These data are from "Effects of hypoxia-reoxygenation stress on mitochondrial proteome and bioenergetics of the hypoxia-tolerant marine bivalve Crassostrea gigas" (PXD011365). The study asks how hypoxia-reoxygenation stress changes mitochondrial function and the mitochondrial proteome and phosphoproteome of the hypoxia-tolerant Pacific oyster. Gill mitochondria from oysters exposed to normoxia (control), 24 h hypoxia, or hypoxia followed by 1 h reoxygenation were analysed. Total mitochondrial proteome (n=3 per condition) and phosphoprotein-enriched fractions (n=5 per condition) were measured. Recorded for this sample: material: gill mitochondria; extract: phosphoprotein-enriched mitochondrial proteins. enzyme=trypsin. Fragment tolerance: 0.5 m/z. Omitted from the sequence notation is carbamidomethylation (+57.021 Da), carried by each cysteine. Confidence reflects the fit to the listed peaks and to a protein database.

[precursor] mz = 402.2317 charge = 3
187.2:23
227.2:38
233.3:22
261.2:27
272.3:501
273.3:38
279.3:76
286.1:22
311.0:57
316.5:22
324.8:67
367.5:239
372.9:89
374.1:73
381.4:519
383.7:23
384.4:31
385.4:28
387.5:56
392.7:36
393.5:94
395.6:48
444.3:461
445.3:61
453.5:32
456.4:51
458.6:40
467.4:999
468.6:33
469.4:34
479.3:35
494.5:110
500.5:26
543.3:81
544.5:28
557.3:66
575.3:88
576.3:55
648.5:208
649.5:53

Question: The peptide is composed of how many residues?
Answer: Number of residues: 11.

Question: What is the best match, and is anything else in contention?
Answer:
1. IAHLNVLGDPR	confident

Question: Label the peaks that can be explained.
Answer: 272.3 y2, 444.3 y4, 557.3 y5, 279.3 y5^2, 648.5 b6, 324.8 b6^2, 381.4 b7^2, 467.4 b9^2, 445.3 y4 M+1, 649.5 b6 M+1

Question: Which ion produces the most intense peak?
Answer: At m/z 467.4: b9^2, corresponding to the first 9 residues (IAHLNVLGD), charge 2+.